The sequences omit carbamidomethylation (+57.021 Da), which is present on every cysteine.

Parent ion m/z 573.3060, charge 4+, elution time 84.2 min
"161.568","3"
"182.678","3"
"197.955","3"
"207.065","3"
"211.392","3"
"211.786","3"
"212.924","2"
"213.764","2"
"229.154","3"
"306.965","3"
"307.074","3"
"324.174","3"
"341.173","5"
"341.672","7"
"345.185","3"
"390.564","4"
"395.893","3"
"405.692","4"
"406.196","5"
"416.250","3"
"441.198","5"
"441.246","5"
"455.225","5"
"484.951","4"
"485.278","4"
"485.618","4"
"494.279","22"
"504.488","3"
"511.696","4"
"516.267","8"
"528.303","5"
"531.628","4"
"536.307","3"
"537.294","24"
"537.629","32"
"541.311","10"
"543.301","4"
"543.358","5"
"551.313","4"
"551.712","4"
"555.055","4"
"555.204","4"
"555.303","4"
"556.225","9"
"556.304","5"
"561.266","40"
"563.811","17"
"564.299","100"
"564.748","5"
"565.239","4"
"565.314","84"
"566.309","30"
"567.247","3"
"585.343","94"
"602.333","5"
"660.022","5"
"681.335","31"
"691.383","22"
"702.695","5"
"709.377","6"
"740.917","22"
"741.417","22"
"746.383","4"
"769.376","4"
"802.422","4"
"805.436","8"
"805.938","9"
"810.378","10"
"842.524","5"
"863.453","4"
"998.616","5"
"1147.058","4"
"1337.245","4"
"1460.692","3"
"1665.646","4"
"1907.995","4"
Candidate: RATERLFPVVPDVEDPRFF
Certainty: very likely
Molecular formula: C106H160N28O29
Theoretical neutral mass: 2289.1906 Da
Share of listed intensity explained: 50%
Bond coverage: 6 of 18
Source protein: Magnesium-protoporphyrin IX monomethyl ester [oxidative] cyclase 1, chloroplastic (CRD1, Q9LD46)
Residues: 323-341
Taxon: Chlamydomonas reinhardtii
Observed mass: 2289.195 Da
Cleavage: one end was not made by the enzyme
Identified fragments: [(341.17, "y5++"), (390.56, "b10+++"), (405.69, "y6++"), (406.20, "y6++ 13C"), (441.20, "PDVE internal"), (455.23, "y7++"), (494.28, "b13+++"), (537.29, "b14+++"), (537.63, "b14+++ 13C"), (556.23, "PDVED internal"), (561.27, "y9++"), (566.31, "y4"), (585.34, "b10++"), (660.02, "b17+++"), (681.34, "y5"), (691.38, "b12++"), (740.92, "b13++"), (741.42, "b13++ 13C"), (805.44, "b14++"), (805.94, "b14++ 13C"), (810.38, "y6")]

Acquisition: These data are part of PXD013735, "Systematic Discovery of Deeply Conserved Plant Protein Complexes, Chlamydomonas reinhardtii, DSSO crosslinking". Sample source (organism): Chlamydomonas reinhardtii. Sample conditions: run type: fraction series; strain: UTEX 90; material: whole-cell native extract; treatment: DSSO crosslinking (0.5 mM, 1 hour); extract: size exclusion chromatography fraction of native extract; fraction: SEC fraction 15. The proteins underwent chymotrypsin digestion. Which instrument and fragmentation? Orbitrap Fusion Lumos and CID.